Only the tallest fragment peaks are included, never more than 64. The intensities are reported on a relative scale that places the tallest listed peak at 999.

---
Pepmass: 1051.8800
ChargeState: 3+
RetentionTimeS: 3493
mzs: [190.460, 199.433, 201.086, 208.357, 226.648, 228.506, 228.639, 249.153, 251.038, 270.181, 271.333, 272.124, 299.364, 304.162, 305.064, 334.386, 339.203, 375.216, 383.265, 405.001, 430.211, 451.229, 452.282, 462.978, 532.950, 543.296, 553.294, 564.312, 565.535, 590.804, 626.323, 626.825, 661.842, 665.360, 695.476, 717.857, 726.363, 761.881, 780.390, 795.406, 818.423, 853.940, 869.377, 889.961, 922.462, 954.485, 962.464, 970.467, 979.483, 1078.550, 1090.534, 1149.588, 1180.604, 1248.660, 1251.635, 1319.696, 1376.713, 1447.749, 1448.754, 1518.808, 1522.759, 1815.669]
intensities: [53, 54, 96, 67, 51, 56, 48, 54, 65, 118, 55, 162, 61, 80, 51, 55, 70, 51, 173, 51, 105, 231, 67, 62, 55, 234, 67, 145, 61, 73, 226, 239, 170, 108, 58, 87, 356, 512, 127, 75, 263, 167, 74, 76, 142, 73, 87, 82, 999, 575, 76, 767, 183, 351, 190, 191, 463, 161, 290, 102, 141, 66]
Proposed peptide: IGVIC(+57.02)PENSPLAAEALAAGAVAVGQETLFER
Posterior probability: 99%
Alternative assignments: nothing close
PTMs: carbamidomethylation on C5
Calculated mass: 3152.6176 Da
Precursor mass error: +0.2 ppm
Intensity explained: 58%
Backbone bonds with an ion: 19 of 30
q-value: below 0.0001
Taxon: Chaetomium thermophilum
Identified fragments: int(AE) = 201.086, b3 = 270.181, int(AAE) = 272.124, y2 = 304.162, b4 = 383.265, int(GVIC(+57.02)) = 430.211, y3 = 451.229, b5 = 543.296, int(PLAAEA) = 553.294, y4 = 564.312, y5 = 665.360, y7 = 922.462, y8-NH3 = 962.464, b9 = 970.467, y8 = 979.483, y9 = 1078.550, y10 = 1149.588, b11 = 1180.604, y11 = 1248.660, b12 = 1251.635, y12 = 1319.696, y13 = 1376.713, y14 = 1447.749, b15 = 1522.759

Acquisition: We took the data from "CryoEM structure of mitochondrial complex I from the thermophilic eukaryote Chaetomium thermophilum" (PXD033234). The specimen is from Thermochaetoides thermophila. Experimental condition: material: purified mitochondrial complex I. Peptides were generated by digestion with trypsin. Instrument: Orbitrap Fusion Lumos; fragmentation: HCD.